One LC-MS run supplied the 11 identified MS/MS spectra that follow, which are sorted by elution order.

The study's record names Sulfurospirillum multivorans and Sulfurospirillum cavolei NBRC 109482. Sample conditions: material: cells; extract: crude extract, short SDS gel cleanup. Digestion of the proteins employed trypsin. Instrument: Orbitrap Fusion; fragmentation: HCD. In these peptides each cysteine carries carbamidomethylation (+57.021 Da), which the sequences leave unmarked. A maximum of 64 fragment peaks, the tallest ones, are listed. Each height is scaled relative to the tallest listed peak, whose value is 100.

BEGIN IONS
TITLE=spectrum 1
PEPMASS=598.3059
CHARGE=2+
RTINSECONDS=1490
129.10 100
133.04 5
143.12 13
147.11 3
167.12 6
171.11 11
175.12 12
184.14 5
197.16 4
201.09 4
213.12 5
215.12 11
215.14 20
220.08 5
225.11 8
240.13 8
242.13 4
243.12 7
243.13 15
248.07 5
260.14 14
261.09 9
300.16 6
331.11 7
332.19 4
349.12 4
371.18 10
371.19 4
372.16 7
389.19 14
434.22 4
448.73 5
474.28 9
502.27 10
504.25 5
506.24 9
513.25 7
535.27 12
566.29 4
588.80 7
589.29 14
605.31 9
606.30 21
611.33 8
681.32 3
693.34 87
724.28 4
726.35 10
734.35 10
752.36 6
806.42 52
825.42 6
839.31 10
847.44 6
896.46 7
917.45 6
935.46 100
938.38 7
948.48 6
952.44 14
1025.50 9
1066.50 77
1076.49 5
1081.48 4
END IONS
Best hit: AVEAVDHELGR, probability 0.90
Intensity explained: 12%; Cleavages seen: 6 of 10; Neutral mass: 1194.597 Da
Fragment assignments:
143.12	a(2)
175.12	y(1)
171.11	b(2)
726.35	y(6)
1025.50	y(9)
611.33	y(5)
513.25	y(9)++
896.46	y(8)
825.42	y(7)
300.16	b(3)
504.25	y(9)-H2O++
448.73	y(8)++
371.19	b(4)
Another precursor seems to contribute: KMEISATCVR, 2+, precursor 597.80. Ions: b(2) 260.14, b(3) 389.19, y(3) 434.22, b(4) 502.27, y(4) 535.27, y(5) 606.30, y(6) 693.34, y(7) 806.42, y(8) 935.46, y(9) 1066.50

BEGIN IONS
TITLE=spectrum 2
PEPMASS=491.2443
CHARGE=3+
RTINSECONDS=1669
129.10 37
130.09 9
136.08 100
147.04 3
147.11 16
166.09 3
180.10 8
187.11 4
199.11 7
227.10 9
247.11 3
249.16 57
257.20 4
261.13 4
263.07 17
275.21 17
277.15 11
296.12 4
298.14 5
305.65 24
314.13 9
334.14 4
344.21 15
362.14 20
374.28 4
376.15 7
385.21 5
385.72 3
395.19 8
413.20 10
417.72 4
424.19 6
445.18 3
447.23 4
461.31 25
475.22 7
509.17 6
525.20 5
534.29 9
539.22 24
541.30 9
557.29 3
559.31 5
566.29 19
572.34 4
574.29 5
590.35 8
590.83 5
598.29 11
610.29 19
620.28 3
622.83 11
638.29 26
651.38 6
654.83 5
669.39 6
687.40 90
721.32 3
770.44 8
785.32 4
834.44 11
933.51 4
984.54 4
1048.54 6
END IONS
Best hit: YLM[Oxidation]DVM[Oxidation]PESVKK, probability 0.99
Intensity explained: 87%; Cleavages seen: 11 of 11; Neutral mass: 1470.711 Da
Fragment assignments:
136.08	imm. Y
687.40	y(6)
249.16	a(2)
129.10	y(1)-H2O
638.29	b(5)
461.31	y(4)
539.22	b(4)
362.14	int M[Oxidation]DV
566.29	y(10)-CH4SO++
610.29	a(5)
263.07	int M[Oxidation]D
275.21	y(2)
147.11	y(1)
344.21	y(6)++
277.15	b(2)
622.83	y(11)-CH4SO++
834.44	y(7)
598.29	y(10)++
413.20	int PESV
541.30	int PESVK
314.13	int PES
130.09	y(1)-NH3
227.10	int PE
590.35	y(5)
770.44	y(7)-CH4SO
376.15	int LM[Oxidation]D
199.11	int PE-CO
475.22	b(4)-CH4SO
509.17	int M[Oxidation]DVM[Oxidation]
669.39	y(6)-H2O
424.19	b(3)
1048.54	y(9)
574.29	b(5)-CH4SO
654.83	y(11)++
785.32	b(6)
417.72	y(7)++
296.12	int PES-H2O
261.13	int LM[Oxidation]
257.20	y(2)-H2O
572.34	y(5)-H2O
187.11	int SV
933.51	y(8)
374.28	y(3)
984.54	y(9)-CH4SO
620.28	b(5)-H2O
385.72	y(7)-CH4SO++
721.32	b(6)-CH4SO
247.11	int VM[Oxidation]

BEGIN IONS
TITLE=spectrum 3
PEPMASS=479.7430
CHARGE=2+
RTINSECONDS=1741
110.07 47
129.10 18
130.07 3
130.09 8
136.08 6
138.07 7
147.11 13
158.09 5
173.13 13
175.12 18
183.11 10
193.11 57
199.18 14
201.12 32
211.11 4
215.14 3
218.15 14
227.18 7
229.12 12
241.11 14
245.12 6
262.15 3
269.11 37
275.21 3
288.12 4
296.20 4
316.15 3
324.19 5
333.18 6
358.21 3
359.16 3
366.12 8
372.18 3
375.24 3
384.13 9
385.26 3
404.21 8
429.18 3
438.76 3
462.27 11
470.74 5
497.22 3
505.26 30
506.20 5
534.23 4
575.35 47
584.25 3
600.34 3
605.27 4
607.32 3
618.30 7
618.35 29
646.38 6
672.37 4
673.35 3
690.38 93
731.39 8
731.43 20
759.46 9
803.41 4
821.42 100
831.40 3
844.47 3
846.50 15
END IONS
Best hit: HMDLSLSR, probability 0.99
Intensity explained: 59%; Cleavages seen: 7 of 7; Neutral mass: 957.471 Da
Fragment assignments:
821.42	y(7)
690.38	y(6)
575.35	y(5)
110.07	imm. H
269.11	b(2)
201.12	int LS
175.12	y(1)
241.11	a(2)
173.13	int LS-CO
229.12	int DL
462.27	y(4)
183.11	int LS-H2O
384.13	b(3)
366.12	b(3)-H2O
245.12	y(2)-NH3
470.74	parent-H2O++
158.09	y(1)-NH3
803.41	y(7)-H2O
672.37	y(6)-H2O
673.35	y(6)-NH3
358.21	y(3)-NH3
316.15	int DLS
584.25	b(5)
375.24	y(3)
497.22	b(4)
262.15	y(2)

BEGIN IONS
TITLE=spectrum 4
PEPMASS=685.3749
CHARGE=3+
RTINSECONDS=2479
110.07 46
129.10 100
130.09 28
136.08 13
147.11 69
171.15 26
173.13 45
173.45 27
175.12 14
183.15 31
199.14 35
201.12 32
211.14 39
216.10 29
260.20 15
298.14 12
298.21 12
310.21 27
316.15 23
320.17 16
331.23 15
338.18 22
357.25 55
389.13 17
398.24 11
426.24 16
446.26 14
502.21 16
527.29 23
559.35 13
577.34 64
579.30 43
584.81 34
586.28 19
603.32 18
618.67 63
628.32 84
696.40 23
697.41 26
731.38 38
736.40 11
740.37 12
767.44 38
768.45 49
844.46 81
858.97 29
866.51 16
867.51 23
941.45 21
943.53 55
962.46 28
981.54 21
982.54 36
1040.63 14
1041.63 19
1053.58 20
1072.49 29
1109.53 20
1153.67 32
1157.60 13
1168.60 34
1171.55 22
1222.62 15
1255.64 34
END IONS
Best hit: SLHGEVLVTHADHTTVPLK, probability 0.90
Intensity explained: 31%; Cleavages seen: 8 of 18; Neutral mass: 2053.103 Da
Fragment assignments:
129.10	y(1)-H2O
147.11	y(1)
618.67	y(17)+++
357.25	y(3)
110.07	imm. H
173.13	a(2)
201.12	b(2)
858.97	y(16)++
130.09	y(1)-NH3
310.21	int VPL
338.18	b(3)
981.54	y(9)
320.17	b(3)-H2O
260.20	y(2)
740.37	b(14)-H2O++
736.40	b(7)
398.24	y(7)++
Another precursor seems to contribute: TNPLVIQNSINR, 2+, precursor 684.88. Ions: y(1) 175.12, b(2) 216.10, b(4) 426.24, y(5) 603.32, y(6) 731.38, y(7) 844.46, y(8) 943.53, y(10) 1153.67

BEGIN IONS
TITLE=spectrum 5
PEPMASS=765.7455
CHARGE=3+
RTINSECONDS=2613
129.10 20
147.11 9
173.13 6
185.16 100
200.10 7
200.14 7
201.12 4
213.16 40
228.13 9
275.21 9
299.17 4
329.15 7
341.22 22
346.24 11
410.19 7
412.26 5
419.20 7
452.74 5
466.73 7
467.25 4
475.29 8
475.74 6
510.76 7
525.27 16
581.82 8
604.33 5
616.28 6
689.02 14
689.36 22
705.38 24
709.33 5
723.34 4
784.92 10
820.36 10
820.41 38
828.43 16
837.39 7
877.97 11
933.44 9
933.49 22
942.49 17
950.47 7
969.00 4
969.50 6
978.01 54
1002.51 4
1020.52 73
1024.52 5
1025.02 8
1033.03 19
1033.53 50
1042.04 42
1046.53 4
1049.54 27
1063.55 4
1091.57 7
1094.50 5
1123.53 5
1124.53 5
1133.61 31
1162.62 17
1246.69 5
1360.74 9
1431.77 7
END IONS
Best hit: LVQAEVSHANILSIDTEEAKK, probability 0.99
Intensity explained: 84%; Cleavages seen: 20 of 20; Neutral mass: 2294.215 Da
Fragment assignments:
185.16	a(2)
1020.52	y(9)
978.01	y(18)++
1033.53	y(19)-NH3++
1042.04	y(19)++
213.16	b(2)
820.41	y(7)
1133.61	y(10)
1049.54	b(10)
705.38	y(6)
933.49	y(8)
341.22	b(3)
129.10	y(1)-H2O
1033.03	y(19)-H2O++
1162.62	b(11)
942.49	y(17)++
525.27	b(10)++
828.43	y(15)++
877.97	y(16)++
346.24	y(3)
784.92	y(14)++
275.21	y(2)
1360.74	y(12)
147.11	y(1)
228.13	int VQ
581.82	b(11)++
475.29	y(4)
510.76	y(9)++
200.14	int AK
1431.77	y(13)
1091.57	y(20)++
200.10	int QA
329.15	int QAE
173.13	int LS-CO
969.50	y(18)-NH3++
412.26	b(4)
604.33	y(5)
1246.69	y(11)
299.17	int VQA
1002.51	y(9)-H2O
201.12	int LS
467.25	y(8)++
969.00	y(18)-H2O++

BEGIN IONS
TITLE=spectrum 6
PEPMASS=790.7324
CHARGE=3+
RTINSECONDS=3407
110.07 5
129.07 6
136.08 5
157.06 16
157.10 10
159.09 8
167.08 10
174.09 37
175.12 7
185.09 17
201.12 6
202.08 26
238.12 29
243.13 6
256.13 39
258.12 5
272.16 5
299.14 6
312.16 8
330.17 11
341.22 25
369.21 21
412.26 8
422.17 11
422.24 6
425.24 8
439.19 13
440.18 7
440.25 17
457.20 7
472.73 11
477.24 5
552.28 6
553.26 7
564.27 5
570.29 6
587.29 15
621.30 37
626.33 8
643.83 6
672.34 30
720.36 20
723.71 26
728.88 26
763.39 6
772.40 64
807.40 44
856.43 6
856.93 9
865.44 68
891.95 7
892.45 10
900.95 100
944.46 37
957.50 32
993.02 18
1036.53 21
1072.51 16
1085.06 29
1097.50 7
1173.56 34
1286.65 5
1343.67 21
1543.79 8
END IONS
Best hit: NSPSAIAWSLGITQHSVGSSNTR, probability 0.99
Intensity explained: 90%; Cleavages seen: 19 of 22; Neutral mass: 2369.175 Da
Fragment assignments:
900.95	y(17)++
865.44	y(16)++
772.40	y(15)++
807.40	y(8)
256.13	int PSA
944.46	y(9)
174.09	a(2)
621.30	y(6)
1173.56	y(11)
957.50	y(18)++
672.34	y(13)++
238.12	int PSA-H2O
1085.06	y(21)++
723.71	y(21)+++
202.08	b(2)
728.88	y(14)++
1343.67	y(13)
369.21	int PSAI
1036.53	y(20)++
720.36	y(7)
993.02	y(19)++
185.09	int SP
440.25	int PSAIA
1072.51	y(10)
587.29	y(11)++
439.19	b(5)-H2O
472.73	y(9)++
892.45	y(17)-NH3++
167.08	int SP-H2O
157.10	int VG
856.93	y(16)-NH3++
159.09	imm. W
626.33	int PSAIAW
1543.79	y(15)
440.18	b(5)-NH3
891.95	y(17)-H2O++
553.26	b(6)-NH3
457.20	b(5)
175.12	y(1)
552.28	b(6)-H2O
856.43	y(16)-H2O++
643.83	y(12)++
763.39	y(15)-H2O++
201.12	int SL
299.14	b(3)
570.29	b(6)
110.07	imm. H
258.12	int AW
272.16	int SAI
477.24	y(4)
564.27	y(5)
1286.65	y(12)

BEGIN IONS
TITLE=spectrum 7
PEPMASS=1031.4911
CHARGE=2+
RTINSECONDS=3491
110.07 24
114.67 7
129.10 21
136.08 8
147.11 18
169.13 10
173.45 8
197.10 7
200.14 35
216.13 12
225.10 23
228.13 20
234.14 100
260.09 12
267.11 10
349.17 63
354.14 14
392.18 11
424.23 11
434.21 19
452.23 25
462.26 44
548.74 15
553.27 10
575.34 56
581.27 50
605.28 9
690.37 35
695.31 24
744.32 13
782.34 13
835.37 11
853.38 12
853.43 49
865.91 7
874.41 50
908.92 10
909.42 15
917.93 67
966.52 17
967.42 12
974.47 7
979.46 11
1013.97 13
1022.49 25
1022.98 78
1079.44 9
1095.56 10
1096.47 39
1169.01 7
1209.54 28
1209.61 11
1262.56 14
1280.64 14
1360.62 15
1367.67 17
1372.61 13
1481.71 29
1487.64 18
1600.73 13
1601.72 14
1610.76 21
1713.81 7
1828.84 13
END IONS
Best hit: NISHENSANEIYDLLDSK, probability 0.99
Intensity explained: 91%; Cleavages seen: 17 of 17; Neutral mass: 2060.968 Da
Fragment assignments:
234.14	y(2)
1022.98	parent-NH3++
917.93	y(16)++
349.17	y(3)
575.34	y(5)
581.27	b(5)
874.41	y(15)++
853.43	y(7)
462.26	y(4)
1096.47	b(10)
690.37	y(6)
200.14	a(2)
1481.71	y(13)
452.23	b(4)
1022.49	parent-H2O++
110.07	imm. H
695.31	b(6)
225.10	int SH
1610.76	y(14)
129.10	y(1)-H2O
228.13	b(2)
434.21	b(4)-H2O
1487.64	b(13)
147.11	y(1)
966.52	y(8)
1367.67	y(12)
909.42	y(16)-NH3++
548.74	b(10)++
1601.72	b(14) iso1
354.14	int SHE
1280.64	y(11)
1372.61	b(12)
1600.73	b(14)
1828.84	b(16)
744.32	b(13)++
782.34	b(7)
853.38	b(8)
967.42	b(9)
216.13	y(2)-H2O
392.18	int IYD
424.23	a(4)
1209.61	y(10)
835.37	b(8)-H2O
553.27	a(5)
1095.56	y(9)
267.11	int HE
908.92	y(16)-H2O++
1079.44	b(10)-NH3
605.28	b(11)++
136.08	imm. Y
974.47	y(17)++
197.10	int SH-CO
865.91	y(15)-NH3++
1713.81	b(15)

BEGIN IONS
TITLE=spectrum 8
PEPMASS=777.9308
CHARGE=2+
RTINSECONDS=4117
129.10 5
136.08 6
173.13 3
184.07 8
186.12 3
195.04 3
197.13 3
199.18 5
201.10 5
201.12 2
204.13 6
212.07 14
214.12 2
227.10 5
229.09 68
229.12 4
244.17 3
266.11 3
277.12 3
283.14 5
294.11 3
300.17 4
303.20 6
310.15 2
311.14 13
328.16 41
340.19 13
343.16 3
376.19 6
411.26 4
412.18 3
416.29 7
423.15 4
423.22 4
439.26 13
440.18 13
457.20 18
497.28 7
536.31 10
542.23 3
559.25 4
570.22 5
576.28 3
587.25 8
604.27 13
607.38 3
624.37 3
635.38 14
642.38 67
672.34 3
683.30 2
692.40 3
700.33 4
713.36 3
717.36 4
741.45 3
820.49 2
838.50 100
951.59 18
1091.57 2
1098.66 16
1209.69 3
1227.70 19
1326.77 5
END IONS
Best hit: NNVEFIPVPELVGK, probability 0.99
Intensity explained: 87%; Cleavages seen: 10 of 13; Neutral mass: 1553.847 Da
Fragment assignments:
838.50	y(8)
229.09	b(2)
642.38	y(6)
328.16	b(3)
1227.70	y(11)
951.59	y(9)
457.20	b(4)
1098.66	y(10)
635.38	int PVPELV
212.07	b(2)-NH3
439.26	int VPEL
311.14	b(3)-NH3
340.19	int PEL
604.27	b(5)
440.18	b(4)-NH3
536.31	int PVPEL
587.25	b(5)-NH3
416.29	y(4)
204.13	y(2)
376.19	int VEF
303.20	y(3)
201.10	a(2)
1326.77	y(12)
129.10	y(1)-H2O
227.10	int PE
700.33	b(6)-NH3
300.17	a(3)
229.12	int VE
423.22	int PVPE
717.36	b(6)
576.28	a(5)
741.45	y(7)
1209.69	y(11)-H2O
186.12	y(2)-H2O
277.12	int EF
624.37	y(6)-H2O
343.16	int NVE
197.13	int PV
214.12	int NV
310.15	b(3)-H2O
201.12	int VE-CO
820.49	y(8)-H2O

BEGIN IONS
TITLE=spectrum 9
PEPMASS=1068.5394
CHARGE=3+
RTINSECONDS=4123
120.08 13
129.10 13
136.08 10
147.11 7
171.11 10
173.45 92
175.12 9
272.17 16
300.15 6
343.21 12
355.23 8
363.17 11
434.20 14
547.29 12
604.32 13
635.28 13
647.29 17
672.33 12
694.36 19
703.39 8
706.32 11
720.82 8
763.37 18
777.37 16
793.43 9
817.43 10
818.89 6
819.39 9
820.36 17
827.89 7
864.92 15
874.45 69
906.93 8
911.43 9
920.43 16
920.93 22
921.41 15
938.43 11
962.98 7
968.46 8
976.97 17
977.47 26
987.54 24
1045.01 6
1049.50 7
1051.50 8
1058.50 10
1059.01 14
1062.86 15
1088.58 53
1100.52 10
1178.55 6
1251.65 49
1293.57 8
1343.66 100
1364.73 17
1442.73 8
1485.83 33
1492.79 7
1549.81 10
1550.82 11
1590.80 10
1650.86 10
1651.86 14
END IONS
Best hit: RGEYEANTKEDFITGQLYTIGNVNFAPR, probability 0.90
Intensity explained: 61%; Cleavages seen: 22 of 27; Neutral mass: 3202.596 Da
Fragment assignments:
874.45	y(8)
1088.58	y(10)
1251.65	y(11)
977.47	b(17)++ iso1
987.54	y(9)
920.93	b(16)++ iso1
976.97	b(17)++
1364.73	y(12)
647.29	b(11)++
820.36	b(7)
272.17	y(2)
777.37	b(13)++
920.43	b(16)++
921.41	b(8)
1062.86	parent-NH3+++
1059.01	b(18)++ iso1
1651.86	y(15) iso1
635.28	b(5)
120.08	imm. F
604.32	y(5)
343.21	y(3)
1550.82	y(14) iso1
706.32	b(6)
817.43	y(7)
136.08	imm. Y
1549.81	y(14)
1650.86	y(15)
171.11	int IG
1058.50	b(18)++
1100.52	b(19)-NH3++
819.39	b(14)-H2O++ iso1
911.43	b(16)-H2O++
175.12	y(1)
703.39	y(6)
968.46	b(17)-NH3++
1293.57	b(11)
720.82	b(12)++
827.89	b(14)++
1492.79	y(13)
1049.50	b(9)
818.89	b(14)-H2O++
1178.55	b(10)

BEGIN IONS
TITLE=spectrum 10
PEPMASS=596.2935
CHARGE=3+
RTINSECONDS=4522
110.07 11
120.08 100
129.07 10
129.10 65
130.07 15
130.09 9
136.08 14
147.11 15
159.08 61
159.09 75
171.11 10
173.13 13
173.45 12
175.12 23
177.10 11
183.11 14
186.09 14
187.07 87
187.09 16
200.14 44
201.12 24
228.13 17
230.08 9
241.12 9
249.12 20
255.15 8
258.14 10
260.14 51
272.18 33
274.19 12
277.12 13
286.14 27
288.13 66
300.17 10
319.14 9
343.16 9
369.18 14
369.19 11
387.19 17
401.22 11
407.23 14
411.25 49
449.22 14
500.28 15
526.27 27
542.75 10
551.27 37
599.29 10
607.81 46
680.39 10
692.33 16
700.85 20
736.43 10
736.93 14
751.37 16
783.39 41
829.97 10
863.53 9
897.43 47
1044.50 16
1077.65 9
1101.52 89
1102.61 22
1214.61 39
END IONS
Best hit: DAVTWLGFNWADHVR, probability 0.99
Intensity explained: 73%; Cleavages seen: 12 of 14; Neutral mass: 1785.859 Da
Fragment assignments:
120.08	imm. F
1101.52	y(9)
187.07	b(2)
159.09	imm. W
288.13	int TW
159.08	a(2)
260.14	int TW-CO
411.25	y(3)
897.43	y(7)
607.81	y(10)++
783.39	y(6)
1214.61	y(10)
551.27	y(9)++
272.18	int WL-CO
286.14	b(3)
526.27	y(4)
201.12	int VT
175.12	y(1)
700.85	y(11)++
387.19	b(4)
1044.50	y(8)
751.37	y(12)++
692.33	y(11)-NH3++
500.28	int VTWL
369.18	b(4)-H2O
183.11	int VT-H2O
449.22	y(7)++
173.13	int VT-CO
274.19	y(2)
110.07	imm. H
401.22	int TWL
258.14	a(3)
542.75	y(9)-NH3++
300.17	int WL
171.11	int AV
599.29	y(10)-NH3++
319.14	int GFN

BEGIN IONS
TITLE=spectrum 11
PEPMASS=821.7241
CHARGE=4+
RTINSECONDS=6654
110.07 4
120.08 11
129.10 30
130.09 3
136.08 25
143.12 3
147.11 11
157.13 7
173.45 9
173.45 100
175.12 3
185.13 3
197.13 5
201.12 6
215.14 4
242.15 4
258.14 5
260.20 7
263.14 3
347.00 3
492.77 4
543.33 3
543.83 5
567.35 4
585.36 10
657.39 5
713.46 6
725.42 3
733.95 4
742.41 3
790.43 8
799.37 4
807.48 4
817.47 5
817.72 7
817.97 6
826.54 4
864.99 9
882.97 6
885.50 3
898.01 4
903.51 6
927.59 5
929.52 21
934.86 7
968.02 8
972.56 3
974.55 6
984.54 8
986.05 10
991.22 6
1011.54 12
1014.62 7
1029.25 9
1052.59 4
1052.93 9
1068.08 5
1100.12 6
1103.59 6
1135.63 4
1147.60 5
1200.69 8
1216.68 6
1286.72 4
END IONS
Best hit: KALGLFANLRPTAIFDELLDASTLKPEVLK, probability 0.99
Intensity explained: 41%; Cleavages seen: 17 of 29; Neutral mass: 3282.867 Da
Fragment assignments:
129.10	y(1)-H2O
929.52	b(17)++
120.08	imm. F
147.11	y(1)
986.05	b(18)++
585.36	y(5)
1052.93	y(29)+++ iso1
864.99	b(16)++
1200.69	y(11)
817.72	parent-NH3++++ iso1
260.20	y(2)
1014.62	y(9)
713.46	y(6)
817.97	parent-NH3++++ iso2
991.22	y(27)+++
1100.12	b(20)++
927.59	y(8)
657.39	y(12)++
817.47	parent-NH3++++
733.95	b(14)++
242.15	int ALG
807.48	b(15)++
1135.63	b(21)++
1052.59	y(29)+++
567.35	y(5)-H2O
826.54	y(7)
885.50	y(24)+++
130.09	y(1)-NH3
543.33	y(10)++
Another precursor seems to contribute: AVDAALEAISEALVSGK, 2+, precursor 822.45. Ions: y(8) 790.43, y(9) 903.51, y(10) 974.55, y(11) 1103.59, y(12) 1216.68